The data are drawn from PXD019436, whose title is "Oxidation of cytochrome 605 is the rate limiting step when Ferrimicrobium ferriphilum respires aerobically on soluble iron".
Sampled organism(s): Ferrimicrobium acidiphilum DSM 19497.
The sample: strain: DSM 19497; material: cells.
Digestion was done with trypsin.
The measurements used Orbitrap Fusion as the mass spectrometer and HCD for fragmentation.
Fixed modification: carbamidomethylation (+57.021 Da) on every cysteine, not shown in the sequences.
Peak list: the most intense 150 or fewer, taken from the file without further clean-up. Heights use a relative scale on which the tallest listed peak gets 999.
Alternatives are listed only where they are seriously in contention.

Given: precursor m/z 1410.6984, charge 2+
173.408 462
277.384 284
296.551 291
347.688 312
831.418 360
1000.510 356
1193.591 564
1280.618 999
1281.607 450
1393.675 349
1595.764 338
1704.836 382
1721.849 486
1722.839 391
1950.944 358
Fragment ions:
- y8, 831.42
- y11 +SQF, 1193.59
- y12 +S, 1280.62
- y13 +L, 1393.68
- y16 +QEA, 1721.85
- b10, 1000.51
- y16-NH3, 1704.84
- y16 M+1, 1722.84
Assignment: ATAIESINAEVQEALSSQFEDQAGAIK
Posterior probability: 60%
Observed mass: 2819.382 Da